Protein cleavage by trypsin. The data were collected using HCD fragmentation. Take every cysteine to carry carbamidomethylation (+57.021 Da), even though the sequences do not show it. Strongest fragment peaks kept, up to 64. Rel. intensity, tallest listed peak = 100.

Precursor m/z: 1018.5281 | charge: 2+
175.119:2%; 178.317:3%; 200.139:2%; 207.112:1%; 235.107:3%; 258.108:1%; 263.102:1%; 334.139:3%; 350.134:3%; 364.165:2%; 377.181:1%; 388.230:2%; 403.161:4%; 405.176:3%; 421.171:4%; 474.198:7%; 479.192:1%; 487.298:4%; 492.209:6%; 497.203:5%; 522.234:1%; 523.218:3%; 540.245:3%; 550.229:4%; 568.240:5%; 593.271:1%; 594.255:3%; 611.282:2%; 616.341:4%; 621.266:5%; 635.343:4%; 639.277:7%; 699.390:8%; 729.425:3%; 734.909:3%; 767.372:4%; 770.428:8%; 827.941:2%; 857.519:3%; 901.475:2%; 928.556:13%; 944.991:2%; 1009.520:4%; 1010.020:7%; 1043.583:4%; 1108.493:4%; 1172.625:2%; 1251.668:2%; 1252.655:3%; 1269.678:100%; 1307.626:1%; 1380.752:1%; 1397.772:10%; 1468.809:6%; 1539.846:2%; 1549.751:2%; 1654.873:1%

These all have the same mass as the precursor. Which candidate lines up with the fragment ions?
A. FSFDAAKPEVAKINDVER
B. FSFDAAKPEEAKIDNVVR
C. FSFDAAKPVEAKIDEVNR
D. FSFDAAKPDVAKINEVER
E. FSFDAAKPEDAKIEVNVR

E: FSFDAAKPEDAKIEVNVR.

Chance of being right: 99%
Fragment assignments: y1 (175.12), y3 (388.23), y4 (487.30), y5 (616.34), y6 (729.43), y7 (857.52), y8 (928.56), y9 (1043.58), y10 (1172.63), y11 (1269.68), y11^2+ (635.34), y12 (1397.77), y12^2+ (699.39), y13 (1468.81), y13^2+ (734.91), y14 (1539.85), y14^2+ (770.43), y15 (1654.87), y15^2+ (827.94), y16^2+ (901.48), y17^2+ (944.99), b2 (235.11), b4 (497.20), b5 (568.24), b6 (639.28), b7 (767.37), b10 (1108.49), b12 (1307.63), b14 (1549.75), y11-H2O (1251.67), y11-NH3 (1252.66), y12-NH3 (1380.75), b3-H2O (364.17), b4-H2O (479.19), b5-H2O (550.23), b6-H2O (621.27), a2 (207.11), a5 (540.25), a6 (611.28), precursor-H2O^2+ (1009.52), precursor-NH3^2+ (1010.02), internal AK (200.14), internal DAA (258.11), internal FD (263.10), internal FDA (334.14), internal SFD (350.13), internal FDAA (405.18), internal SFDA (421.17)